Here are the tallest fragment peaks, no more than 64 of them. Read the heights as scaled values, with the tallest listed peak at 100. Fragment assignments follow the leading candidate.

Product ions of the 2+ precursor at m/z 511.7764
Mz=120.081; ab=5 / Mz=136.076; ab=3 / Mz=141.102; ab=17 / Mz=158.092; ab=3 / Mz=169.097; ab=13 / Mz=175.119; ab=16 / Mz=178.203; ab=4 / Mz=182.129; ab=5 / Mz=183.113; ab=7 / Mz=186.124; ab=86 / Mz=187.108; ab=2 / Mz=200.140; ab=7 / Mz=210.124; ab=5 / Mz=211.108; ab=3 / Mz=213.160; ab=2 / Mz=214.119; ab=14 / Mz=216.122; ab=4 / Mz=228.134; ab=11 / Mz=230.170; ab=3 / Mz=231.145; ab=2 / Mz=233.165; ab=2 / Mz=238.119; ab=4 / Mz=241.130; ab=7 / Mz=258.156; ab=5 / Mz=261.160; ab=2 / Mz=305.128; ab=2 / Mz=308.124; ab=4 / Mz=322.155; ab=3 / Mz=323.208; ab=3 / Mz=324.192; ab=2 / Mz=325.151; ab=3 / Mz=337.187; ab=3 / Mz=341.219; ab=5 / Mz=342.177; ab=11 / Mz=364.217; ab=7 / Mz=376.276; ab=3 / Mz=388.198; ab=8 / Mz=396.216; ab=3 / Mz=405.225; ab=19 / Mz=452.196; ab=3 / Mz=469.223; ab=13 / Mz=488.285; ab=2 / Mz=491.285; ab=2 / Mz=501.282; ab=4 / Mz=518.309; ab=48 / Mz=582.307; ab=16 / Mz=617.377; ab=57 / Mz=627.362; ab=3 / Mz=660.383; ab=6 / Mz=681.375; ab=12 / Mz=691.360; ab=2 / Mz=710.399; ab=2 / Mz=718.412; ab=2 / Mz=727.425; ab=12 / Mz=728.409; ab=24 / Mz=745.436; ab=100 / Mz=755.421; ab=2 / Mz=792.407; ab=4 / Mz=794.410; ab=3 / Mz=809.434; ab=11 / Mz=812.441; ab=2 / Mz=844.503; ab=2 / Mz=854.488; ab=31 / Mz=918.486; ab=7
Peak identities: {"175.119": "y1 +R", "322.155": "y2 +M(ox)", "469.223": "y3 +F", "582.307": "y4 +L", "681.375": "y5 +V", "809.434": "y6 +Q", "405.225": "y6^2+", "214.119": "b2 +NV", "342.177": "b3 +Q", "158.092": "y1-17", "258.156": "y2-64", "305.128": "y2-17", "452.196": "y3-17", "518.309": "y4-64", "617.377": "y5-64", "745.436": "y6-64", "792.407": "y6-17", "844.503": "y7-64", "325.151": "b3-17", "186.124": "a2", "341.219": "int. QVL", "488.285": "int. QVLF", "120.081": "immonium F"}
Peptide candidates:
1. NVQVLFM(ox)R (99%)
Calculated monoisotopic mass: 1021.5379 Da; Error: +0.4 ppm; Matched intensity: 65%; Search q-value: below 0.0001; Protein's organism: Mus musculus; Measured neutral mass: 1021.538 Da; Order taken from the database: N1-V2

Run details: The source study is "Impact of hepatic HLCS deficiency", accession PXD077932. Sample species: Mus musculus. Sample conditions: run type: fraction series; material: liver; genotype: Hlcs floxed; time: 24 h fasted; tmt mix: eGFP-injected control and iCre-injected Hlcs liver knockout; fraction: 21. Peptides were generated by digestion with trypsin. Note that the data were acquired on Orbitrap Fusion Lumos with HCD fragmentation.